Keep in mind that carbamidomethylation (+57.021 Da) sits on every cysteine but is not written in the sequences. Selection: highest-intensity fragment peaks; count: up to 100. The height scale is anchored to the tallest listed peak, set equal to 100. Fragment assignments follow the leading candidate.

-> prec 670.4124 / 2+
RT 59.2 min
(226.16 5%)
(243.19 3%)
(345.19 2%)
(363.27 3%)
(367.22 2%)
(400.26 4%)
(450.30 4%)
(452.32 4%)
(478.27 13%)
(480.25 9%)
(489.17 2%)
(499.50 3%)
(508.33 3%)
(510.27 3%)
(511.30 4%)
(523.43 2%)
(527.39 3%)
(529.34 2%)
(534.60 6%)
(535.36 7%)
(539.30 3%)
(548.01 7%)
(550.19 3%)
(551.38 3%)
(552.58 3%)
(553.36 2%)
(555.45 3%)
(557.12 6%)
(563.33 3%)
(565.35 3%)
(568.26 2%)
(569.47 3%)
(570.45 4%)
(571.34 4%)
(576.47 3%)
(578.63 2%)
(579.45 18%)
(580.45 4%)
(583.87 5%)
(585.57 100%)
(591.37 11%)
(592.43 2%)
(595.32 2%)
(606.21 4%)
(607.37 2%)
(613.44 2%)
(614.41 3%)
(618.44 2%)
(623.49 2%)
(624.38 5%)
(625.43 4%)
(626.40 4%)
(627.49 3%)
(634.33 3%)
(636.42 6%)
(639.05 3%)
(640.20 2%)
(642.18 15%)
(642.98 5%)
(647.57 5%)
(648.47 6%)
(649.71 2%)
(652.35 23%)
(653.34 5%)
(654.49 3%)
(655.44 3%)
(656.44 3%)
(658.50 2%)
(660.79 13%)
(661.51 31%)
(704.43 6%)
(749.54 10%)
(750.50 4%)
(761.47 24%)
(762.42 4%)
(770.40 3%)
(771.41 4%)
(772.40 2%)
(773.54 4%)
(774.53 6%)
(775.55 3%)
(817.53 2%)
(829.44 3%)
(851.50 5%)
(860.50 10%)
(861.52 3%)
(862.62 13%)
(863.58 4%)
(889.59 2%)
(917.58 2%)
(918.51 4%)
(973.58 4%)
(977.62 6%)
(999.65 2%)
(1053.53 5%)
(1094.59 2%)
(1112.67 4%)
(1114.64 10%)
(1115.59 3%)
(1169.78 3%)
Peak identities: none
Top candidate: unidentified

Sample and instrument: Experimental condition: run type: standard; material: synthetic tryptic peptide pool. For these measurements the instrument was Orbitrap Fusion ETD and fragmentation was done by CID. Expect fragment mass errors of up to 0.5 m/z. Origin: chemical peptide synthesis.